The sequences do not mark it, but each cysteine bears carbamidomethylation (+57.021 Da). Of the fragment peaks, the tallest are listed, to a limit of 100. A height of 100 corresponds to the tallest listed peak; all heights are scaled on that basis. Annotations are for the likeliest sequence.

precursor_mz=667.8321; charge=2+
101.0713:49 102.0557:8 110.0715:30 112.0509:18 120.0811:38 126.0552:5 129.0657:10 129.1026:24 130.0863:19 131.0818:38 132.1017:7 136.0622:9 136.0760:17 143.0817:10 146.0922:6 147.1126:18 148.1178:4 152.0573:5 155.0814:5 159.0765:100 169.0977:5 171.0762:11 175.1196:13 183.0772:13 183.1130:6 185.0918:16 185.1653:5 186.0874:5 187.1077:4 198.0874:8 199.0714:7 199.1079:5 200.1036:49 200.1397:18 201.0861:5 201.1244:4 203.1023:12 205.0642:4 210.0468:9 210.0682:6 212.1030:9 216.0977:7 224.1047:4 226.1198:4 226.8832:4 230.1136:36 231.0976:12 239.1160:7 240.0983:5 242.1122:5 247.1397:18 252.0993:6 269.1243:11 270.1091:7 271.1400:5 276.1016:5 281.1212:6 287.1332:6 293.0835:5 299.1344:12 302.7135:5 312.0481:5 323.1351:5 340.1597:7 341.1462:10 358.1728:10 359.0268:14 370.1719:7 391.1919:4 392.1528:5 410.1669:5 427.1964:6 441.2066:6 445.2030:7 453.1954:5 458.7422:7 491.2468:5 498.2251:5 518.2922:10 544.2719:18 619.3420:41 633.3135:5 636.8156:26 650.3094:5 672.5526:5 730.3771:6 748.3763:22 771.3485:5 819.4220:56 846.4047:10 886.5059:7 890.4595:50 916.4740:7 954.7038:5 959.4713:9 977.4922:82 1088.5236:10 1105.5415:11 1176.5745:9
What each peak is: 132.1017 is y1 +L | 518.2922 is y4 +RTE | 619.3420 is y5 +T | 748.3763 is y6 +E | 819.4220 is y7 +A | 890.4595 is y8 +A | 977.4922 is y9 +S | 1105.5415 is y10 +Q | 1176.5745 is y11 +A | 159.0765 is b2 +SA | 230.1136 is b3 +A | 358.1728 is b4 +Q | 445.2030 is b5 +S | 730.3771 is y6-H2O | 959.4713 is y9-H2O | 1088.5236 is y10-NH3 | 544.2719 is y10-H2O++ | 212.1030 is b3-H2O | 340.1597 is b4-H2O | 341.1462 is b4-NH3 | 427.1964 is b5-H2O | 498.2251 is b6-H2O | 131.0818 is a2 | 143.0817 is internal AA | 183.0772 is internal AE-H2O | 198.0874 is internal QS-H2O | 200.1036 is internal AQ | 201.0861 is internal AE | 203.1023 is internal ET-CO | 216.0977 is internal QS | 231.0976 is internal ET | 269.1243 is internal AQS-H2O | 271.1400 is internal AAQ | 287.1332 is internal AQS | 101.0713 is imm(Q) | 102.0557 is imm(E)
Sequence: SAAQSAAETRTEL
Confidence in the match: 0.99
Runners-up: none
Modifications: none
Error: +1.7 ppm
Explained intensity: 57%
Backbone bonds with an ion: 9 of 12
Protein: fumarate reductase (NADH) (CELE_F48E8.3, Q09567)
Observed mass: 1333.650 Da
Order taken from the database: S1-A2, R10-E12

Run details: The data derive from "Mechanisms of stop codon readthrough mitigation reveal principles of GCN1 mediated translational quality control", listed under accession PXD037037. The study's record names Caenorhabditis elegans and Homo sapiens. Peptides were produced with trypsin as the protease. Spectra from Q Exactive HF, fragmentation method HCD.